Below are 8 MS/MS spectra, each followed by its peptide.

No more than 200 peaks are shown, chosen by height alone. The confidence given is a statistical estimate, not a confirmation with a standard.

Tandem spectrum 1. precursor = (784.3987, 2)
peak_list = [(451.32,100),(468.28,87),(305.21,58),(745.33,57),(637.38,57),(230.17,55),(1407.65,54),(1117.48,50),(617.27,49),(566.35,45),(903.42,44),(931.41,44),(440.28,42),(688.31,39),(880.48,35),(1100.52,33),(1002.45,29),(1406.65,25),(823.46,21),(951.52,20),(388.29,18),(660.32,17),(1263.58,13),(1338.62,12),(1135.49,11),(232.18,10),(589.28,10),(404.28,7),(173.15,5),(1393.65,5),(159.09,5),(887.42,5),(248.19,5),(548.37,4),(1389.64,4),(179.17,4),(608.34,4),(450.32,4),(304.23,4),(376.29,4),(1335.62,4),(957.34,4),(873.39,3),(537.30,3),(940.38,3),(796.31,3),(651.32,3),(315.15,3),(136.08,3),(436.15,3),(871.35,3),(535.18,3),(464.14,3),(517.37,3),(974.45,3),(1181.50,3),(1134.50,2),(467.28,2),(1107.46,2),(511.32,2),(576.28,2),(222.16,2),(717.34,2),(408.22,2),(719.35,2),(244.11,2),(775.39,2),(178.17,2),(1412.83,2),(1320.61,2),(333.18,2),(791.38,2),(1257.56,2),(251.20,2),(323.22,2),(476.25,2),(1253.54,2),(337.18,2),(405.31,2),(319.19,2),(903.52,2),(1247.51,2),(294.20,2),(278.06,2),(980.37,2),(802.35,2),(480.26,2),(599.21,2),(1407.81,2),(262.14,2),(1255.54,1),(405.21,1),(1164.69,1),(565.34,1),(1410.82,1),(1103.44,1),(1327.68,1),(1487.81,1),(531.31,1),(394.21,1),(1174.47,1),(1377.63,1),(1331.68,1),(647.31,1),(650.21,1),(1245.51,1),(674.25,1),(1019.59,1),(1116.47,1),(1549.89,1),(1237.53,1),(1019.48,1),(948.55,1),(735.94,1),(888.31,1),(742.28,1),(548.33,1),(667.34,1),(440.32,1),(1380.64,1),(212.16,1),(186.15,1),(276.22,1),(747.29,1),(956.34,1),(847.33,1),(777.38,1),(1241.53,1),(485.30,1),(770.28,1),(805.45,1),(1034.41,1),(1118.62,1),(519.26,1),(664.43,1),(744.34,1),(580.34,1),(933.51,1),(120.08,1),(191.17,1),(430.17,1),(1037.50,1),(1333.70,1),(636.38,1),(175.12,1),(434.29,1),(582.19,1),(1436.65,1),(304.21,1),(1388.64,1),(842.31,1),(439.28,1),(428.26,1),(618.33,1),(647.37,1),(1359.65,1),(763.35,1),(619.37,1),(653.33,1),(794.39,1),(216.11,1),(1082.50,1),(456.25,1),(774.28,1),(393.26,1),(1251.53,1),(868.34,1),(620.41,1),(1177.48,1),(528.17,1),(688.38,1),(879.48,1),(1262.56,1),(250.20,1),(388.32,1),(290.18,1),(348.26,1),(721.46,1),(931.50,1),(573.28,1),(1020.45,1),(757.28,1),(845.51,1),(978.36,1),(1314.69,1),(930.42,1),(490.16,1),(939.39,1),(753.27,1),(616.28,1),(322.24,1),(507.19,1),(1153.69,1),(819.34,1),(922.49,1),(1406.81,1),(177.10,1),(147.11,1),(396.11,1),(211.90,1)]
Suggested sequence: [+304.2071]-YC[+45.9877]AGWADK[+304.2071] (confidence 90%)
Ions assigned: [(136.08, "imm(Y)"), (159.09, "imm(W)"), (216.11, "internal GW-CO"), (244.11, "internal GW"), (278.06, "internal C[+45.9877]AG"), (305.21, "tag ion"), (315.15, "internal AGW"), (430.17, "internal GWAD"), (434.29, "y1-NH3"), (440.28, "a1"), (451.32, "y1"), (464.14, "internal C[+45.9877]AGW"), (468.28, "b1"), (548.33, "y2-H2O"), (566.35, "y2"), (589.28, "a2"), (617.27, "b2"), (619.37, "y3-H2O"), (637.38, "y3"), (660.32, "a3"), (688.31, "b3"), (717.34, "a4"), (745.33, "b4"), (775.39, "precursor-H2O²⁺"), (805.45, "y4-H2O"), (823.46, "y4"), (880.48, "y5"), (903.42, "a5"), (931.41, "b5"), (933.51, "y6-H2O"), (951.52, "y6"), (974.45, "a6"), (1002.45, "b6"), (1082.50, "y7-H2O"), (1100.52, "y7"), (1117.48, "b7")]

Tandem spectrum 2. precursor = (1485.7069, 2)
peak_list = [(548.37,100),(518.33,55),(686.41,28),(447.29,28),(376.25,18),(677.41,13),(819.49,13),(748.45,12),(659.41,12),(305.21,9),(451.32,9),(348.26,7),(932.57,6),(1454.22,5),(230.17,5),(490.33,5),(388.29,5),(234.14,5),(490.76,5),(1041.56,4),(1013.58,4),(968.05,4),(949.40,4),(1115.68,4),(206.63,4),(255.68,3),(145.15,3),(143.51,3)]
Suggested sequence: [+304.2071]-AAAPAPEEEM[+15.9949]DEC[+45.9877]EQALAAEPK[+304.2071] (confidence 90%)
Ions assigned: [(305.21, "tag ion"), (348.26, "a1"), (376.25, "b1"), (447.29, "b2"), (451.32, "y1"), (490.33, "a3"), (518.33, "b3"), (548.37, "y2"), (659.41, "y3-H2O"), (677.41, "y3"), (686.41, "b5"), (748.45, "y4"), (819.49, "y5"), (932.57, "y6"), (1041.56, "b8")]

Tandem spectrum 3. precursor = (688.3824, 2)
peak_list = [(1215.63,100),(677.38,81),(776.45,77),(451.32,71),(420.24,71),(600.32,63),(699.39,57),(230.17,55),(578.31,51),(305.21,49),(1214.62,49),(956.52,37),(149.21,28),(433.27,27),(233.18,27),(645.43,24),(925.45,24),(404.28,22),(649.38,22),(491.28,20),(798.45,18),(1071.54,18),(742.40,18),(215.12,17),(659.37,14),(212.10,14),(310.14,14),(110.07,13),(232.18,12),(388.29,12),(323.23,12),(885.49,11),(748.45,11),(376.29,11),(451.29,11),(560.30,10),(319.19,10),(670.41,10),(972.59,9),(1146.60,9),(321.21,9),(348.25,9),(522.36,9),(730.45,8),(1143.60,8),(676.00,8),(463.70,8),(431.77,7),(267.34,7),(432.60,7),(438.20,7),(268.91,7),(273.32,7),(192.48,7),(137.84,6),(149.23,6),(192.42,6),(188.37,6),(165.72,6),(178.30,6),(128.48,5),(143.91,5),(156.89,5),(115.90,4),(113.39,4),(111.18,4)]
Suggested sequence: [+304.2071]-DASVVC[+45.9877]K[+304.2071] (confidence 90%)
Ions assigned: [(305.21, "tag ion"), (420.24, "b1"), (451.32, "y1"), (491.28, "b2"), (560.30, "b3-H2O"), (578.31, "b3"), (600.32, "y2"), (649.38, "a4"), (659.37, "b4-H2O"), (677.38, "b4"), (699.39, "y3"), (748.45, "a5"), (776.45, "b5"), (798.45, "y4"), (885.49, "y5"), (925.45, "b6"), (956.52, "y6")]

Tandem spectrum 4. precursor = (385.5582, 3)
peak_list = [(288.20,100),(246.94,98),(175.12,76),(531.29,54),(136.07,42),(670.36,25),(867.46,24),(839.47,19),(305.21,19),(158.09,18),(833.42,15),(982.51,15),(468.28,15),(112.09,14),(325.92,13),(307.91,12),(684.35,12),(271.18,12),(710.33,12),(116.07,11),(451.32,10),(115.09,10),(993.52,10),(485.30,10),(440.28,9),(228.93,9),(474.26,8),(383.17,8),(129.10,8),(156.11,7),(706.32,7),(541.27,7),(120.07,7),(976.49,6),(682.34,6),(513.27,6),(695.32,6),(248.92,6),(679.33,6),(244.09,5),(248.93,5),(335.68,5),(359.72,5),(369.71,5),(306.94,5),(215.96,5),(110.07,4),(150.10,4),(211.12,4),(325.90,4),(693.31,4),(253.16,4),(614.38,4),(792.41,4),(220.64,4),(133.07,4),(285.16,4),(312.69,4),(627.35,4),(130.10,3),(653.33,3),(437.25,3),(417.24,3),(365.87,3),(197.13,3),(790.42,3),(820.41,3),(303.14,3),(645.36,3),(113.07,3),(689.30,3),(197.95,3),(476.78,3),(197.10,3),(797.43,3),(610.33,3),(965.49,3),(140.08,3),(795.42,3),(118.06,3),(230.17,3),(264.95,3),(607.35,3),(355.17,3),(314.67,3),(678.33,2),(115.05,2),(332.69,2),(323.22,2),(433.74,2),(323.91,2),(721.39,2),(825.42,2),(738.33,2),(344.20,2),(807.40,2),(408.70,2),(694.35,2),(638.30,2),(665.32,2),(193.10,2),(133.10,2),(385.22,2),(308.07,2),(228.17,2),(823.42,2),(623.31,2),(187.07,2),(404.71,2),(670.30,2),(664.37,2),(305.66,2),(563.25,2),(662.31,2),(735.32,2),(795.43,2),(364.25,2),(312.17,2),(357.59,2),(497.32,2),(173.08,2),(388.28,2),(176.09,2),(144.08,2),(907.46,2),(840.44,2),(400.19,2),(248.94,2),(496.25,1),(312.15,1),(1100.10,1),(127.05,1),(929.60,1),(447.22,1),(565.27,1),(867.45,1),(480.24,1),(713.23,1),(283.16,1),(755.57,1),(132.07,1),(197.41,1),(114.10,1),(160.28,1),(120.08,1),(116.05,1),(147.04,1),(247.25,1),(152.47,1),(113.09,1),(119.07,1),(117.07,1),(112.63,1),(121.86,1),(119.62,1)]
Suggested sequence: [+304.2071]-YRGGEIR (confidence 99%)
Precursor error: -0.1 ppm; Intensity explained: 47%; Residues whose order the peaks leave open: none
Ions assigned: [(112.09, "imm(R-NH3)"), (113.09, "imm(R-NH3) M+1"), (136.07, "imm(Y)"), (158.09, "y1-NH3"), (175.12, "y1"), (187.07, "internal GE"), (244.09, "internal GGE"), (271.18, "y2-NH3"), (288.20, "y2"), (305.21, "tag ion"), (312.69, "b2²⁺"), (332.69, "b3-NH3²⁺"), (335.68, "y6-NH3²⁺"), (344.20, "y6²⁺"), (369.71, "b4²⁺"), (400.19, "internal RGGE"), (417.24, "y3"), (440.28, "a1"), (468.28, "b1"), (474.26, "y4"), (513.27, "y5-H2O"), (531.29, "y5"), (607.35, "b2-NH3"), (664.37, "b3-NH3"), (670.36, "y6-NH3"), (721.39, "b4-NH3"), (839.47, "a5"), (867.46, "b5")]

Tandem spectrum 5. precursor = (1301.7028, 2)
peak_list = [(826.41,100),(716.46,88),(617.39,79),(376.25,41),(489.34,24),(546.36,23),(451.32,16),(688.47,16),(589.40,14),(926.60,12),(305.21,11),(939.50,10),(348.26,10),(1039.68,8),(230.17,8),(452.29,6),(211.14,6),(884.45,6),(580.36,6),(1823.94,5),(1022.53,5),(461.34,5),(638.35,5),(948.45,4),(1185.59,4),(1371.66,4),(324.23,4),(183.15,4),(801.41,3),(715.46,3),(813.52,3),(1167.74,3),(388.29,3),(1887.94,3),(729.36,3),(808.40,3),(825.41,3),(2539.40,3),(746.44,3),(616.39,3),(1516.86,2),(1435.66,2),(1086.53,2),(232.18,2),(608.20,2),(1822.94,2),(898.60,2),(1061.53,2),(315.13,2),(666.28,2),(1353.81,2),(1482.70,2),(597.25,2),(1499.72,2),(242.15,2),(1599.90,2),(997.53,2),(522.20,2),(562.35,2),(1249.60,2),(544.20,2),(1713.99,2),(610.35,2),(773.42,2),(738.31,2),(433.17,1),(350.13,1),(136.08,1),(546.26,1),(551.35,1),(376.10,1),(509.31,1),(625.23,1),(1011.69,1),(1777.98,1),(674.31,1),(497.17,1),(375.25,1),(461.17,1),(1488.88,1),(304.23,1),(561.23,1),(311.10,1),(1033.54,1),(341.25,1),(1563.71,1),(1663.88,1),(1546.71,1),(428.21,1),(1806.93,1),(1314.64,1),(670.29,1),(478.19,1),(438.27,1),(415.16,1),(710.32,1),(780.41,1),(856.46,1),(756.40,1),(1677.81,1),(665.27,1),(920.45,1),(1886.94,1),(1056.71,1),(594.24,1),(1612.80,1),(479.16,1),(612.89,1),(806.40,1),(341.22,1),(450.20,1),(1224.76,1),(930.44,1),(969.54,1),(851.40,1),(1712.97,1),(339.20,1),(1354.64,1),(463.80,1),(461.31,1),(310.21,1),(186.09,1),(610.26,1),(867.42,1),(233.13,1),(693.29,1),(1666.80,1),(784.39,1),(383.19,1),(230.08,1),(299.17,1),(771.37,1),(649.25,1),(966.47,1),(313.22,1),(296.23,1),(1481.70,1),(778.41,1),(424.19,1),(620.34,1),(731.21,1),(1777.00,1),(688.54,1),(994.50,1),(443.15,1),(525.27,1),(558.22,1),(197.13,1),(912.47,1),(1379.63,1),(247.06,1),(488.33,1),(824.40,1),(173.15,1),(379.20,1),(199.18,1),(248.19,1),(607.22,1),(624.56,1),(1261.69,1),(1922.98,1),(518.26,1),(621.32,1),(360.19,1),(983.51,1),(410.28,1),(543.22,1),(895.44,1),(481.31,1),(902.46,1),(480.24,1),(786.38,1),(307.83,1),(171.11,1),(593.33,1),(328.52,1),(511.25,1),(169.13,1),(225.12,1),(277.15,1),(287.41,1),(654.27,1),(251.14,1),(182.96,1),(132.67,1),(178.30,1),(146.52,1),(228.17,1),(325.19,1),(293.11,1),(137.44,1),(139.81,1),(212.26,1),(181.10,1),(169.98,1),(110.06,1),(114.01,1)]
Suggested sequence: [+304.2071]-AIGAVPLIQGEYM[+15.9949]IPC[+45.9877]EK[+304.2071] (confidence 90%)
Ions assigned: [(136.08, "imm(Y)"), (169.13, "internal VP-CO"), (171.11, "internal IG"), (183.15, "internal PL-CO"), (186.09, "internal QG"), (197.13, "internal VP"), (211.14, "internal PL"), (242.15, "internal IQ"), (247.06, "internal PC[+45.9877]"), (293.11, "internal EY"), (299.17, "internal IQG"), (305.21, "tag ion"), (310.21, "internal VPL"), (311.10, "internal YM[+15.9949]"), (315.13, "internal QGE"), (324.23, "internal PLI"), (325.19, "internal GAVP"), (341.22, "internal IGAV"), (348.26, "a1"), (350.13, "internal GEY"), (376.10, "internal PC[+45.9877]E"), (376.25, "b1"), (424.19, "internal YM[+15.9949]I"), (428.21, "internal IQGE"), (451.32, "y1"), (452.29, "internal PLIQ"), (461.34, "a2"), (478.19, "internal QGEY"), (489.34, "b2"), (497.17, "internal GEYM[+15.9949]"), (509.31, "internal PLIQG"), (546.36, "b3"), (562.35, "y2-H2O"), (580.36, "y2"), (589.40, "a4"), (617.39, "b4"), (638.35, "internal PLIQGE"), (688.47, "a5"), (716.46, "b5"), (729.36, "y3"), (808.40, "y4-H2O"), (813.52, "b6"), (826.41, "y4"), (895.44, "y12²⁺"), (898.60, "a7"), (926.60, "b7"), (939.50, "y5"), (1011.69, "a8"), (1022.53, "y6-CH4SO"), (1039.68, "b8"), (1086.53, "y6"), (1167.74, "b9"), (1185.59, "y7-CH4SO"), (1224.76, "b10"), (1249.60, "y7"), (1314.64, "y8-CH4SO"), (1353.81, "b11"), (1371.66, "y9-CH4SO"), (1435.66, "y9"), (1488.88, "a12"), (1499.72, "y10-CH4SO"), (1516.86, "b12"), (1563.71, "y10"), (1599.90, "b13-CH4SO"), (1612.80, "y11-CH4SO"), (1822.94, "y13-CH4SO"), (1886.94, "y13")]

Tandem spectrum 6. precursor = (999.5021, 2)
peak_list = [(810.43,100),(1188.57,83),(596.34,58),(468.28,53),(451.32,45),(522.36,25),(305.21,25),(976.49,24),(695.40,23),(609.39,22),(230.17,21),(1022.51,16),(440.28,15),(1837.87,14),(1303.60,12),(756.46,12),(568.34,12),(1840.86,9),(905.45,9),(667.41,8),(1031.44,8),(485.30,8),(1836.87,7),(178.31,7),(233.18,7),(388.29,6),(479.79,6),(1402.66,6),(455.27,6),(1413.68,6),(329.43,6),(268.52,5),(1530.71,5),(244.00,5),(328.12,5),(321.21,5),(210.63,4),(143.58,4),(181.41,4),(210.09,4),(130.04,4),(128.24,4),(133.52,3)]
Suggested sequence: [+304.2071]-YQVDPDAC[+45.9877]FSAK[+304.2071] (confidence 90%)
Ions assigned: [(305.21, "tag ion"), (328.12, "internal DPD"), (440.28, "a1"), (451.32, "y1"), (468.28, "b1"), (522.36, "y2"), (568.34, "a2"), (596.34, "b2"), (609.39, "y3"), (667.41, "a3"), (695.40, "b3"), (756.46, "y4"), (810.43, "b4"), (905.45, "y5"), (976.49, "y6"), (1022.51, "b6"), (1188.57, "y8"), (1303.60, "y9"), (1402.66, "y10")]

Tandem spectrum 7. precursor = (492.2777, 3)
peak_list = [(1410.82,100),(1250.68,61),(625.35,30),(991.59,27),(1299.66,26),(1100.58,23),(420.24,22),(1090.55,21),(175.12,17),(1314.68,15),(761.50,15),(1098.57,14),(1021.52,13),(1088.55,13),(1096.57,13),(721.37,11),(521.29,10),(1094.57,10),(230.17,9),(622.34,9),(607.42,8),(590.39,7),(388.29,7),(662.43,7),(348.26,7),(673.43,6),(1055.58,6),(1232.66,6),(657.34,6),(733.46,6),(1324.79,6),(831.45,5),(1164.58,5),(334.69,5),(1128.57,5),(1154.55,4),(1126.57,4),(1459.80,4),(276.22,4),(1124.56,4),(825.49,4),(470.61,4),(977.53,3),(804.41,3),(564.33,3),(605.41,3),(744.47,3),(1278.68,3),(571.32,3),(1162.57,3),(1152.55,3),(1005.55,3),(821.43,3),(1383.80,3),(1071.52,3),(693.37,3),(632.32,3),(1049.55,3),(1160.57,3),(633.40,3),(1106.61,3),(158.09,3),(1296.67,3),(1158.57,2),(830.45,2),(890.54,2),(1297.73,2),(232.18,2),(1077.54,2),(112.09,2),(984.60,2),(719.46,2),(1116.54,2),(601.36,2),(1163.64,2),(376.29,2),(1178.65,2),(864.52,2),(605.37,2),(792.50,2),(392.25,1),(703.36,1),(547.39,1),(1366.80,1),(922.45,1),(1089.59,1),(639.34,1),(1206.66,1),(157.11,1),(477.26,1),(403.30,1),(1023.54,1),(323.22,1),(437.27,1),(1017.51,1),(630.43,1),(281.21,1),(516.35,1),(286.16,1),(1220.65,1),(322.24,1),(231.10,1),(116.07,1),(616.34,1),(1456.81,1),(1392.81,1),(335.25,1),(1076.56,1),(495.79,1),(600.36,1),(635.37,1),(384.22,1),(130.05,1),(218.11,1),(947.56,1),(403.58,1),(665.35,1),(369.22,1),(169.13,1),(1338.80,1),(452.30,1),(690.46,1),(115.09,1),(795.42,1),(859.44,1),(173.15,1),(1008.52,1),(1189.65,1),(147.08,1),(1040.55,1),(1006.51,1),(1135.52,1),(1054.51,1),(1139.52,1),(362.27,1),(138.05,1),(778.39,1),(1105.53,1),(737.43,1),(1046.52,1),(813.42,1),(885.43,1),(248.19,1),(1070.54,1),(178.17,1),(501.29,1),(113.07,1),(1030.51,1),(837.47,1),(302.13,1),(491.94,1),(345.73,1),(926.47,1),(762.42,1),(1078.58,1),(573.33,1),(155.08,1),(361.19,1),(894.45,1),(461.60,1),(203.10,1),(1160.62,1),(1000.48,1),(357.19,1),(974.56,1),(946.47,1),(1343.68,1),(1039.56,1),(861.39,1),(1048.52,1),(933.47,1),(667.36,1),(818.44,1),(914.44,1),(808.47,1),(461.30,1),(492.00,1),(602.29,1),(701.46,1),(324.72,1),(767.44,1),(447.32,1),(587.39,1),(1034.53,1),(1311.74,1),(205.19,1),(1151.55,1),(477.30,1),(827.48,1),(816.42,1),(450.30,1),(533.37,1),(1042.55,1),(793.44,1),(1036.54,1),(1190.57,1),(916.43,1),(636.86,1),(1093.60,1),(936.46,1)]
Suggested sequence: [+304.2071]-DTEAM[+15.9949]K[+304.2071]R (confidence 90%)
Precursor error: +0.4 ppm; Intensity explained: 21%; Residues whose order the peaks leave open: none
Ions assigned: [(112.09, "imm(R-NH3)"), (157.11, "y1-H2O"), (158.09, "y1-NH3"), (175.12, "y1"), (369.22, "y3-NH3²⁺"), (392.25, "a1"), (420.24, "b1"), (521.29, "b2"), (590.39, "y2-NH3"), (607.42, "y2"), (622.34, "a3"), (632.32, "b3-H2O"), (690.46, "y3-CH4SO"), (693.37, "a4"), (703.36, "b4-H2O"), (721.37, "b4"), (737.43, "y3-NH3"), (761.50, "y4-CH4SO"), (804.41, "b5-CH4SO"), (808.47, "y4-NH3"), (825.49, "y4"), (890.54, "y5-CH4SO"), (991.59, "y6-CH4SO"), (1055.58, "y6")]

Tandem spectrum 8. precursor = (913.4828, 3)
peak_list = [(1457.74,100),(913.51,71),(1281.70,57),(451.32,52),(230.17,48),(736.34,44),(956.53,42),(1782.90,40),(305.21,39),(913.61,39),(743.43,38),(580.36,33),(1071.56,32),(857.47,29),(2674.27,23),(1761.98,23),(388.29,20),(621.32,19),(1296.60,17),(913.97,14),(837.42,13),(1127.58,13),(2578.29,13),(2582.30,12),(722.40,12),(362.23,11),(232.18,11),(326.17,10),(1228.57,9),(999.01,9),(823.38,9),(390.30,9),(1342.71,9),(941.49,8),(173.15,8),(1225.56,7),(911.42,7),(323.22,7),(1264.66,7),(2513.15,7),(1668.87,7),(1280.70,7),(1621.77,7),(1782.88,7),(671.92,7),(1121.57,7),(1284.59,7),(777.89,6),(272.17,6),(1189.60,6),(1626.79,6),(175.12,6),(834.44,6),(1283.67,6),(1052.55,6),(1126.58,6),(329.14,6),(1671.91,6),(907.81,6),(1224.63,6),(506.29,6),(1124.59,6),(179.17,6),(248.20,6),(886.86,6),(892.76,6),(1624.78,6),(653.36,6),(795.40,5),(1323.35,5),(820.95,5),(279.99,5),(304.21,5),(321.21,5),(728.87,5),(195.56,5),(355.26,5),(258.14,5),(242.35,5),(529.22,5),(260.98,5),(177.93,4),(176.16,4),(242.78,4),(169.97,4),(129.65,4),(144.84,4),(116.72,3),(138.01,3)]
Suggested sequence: [+304.2071]-GGSDDSSK[+304.2071]DPIDVNYEK[+304.2071] (confidence 99%)
Precursor error: +1.4 ppm; Intensity explained: 49%; Residues whose order the peaks leave open: G2-S3, S7-K8
Ions assigned: [(305.21, "tag ion"), (326.17, "internal DPI"), (329.14, "internal DVN"), (362.23, "b1"), (451.32, "y1"), (506.29, "b3"), (580.36, "y2"), (621.32, "b4"), (722.40, "internal DSSK[+304.2071]"), (736.34, "b5"), (743.43, "y3"), (777.89, "b10²⁺"), (823.38, "b6"), (834.44, "b11²⁺"), (857.47, "y4"), (907.81, "precursor-NH3³⁺"), (941.49, "b13²⁺"), (956.53, "y5"), (1071.56, "y6"), (1281.70, "y8"), (1342.71, "b8"), (1457.74, "b9"), (1782.90, "b12")]

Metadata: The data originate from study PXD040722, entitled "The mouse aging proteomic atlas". The origin of the sample is Mus musculus. Enzyme: trypsin. Acquisition was done on Orbitrap Fusion Lumos.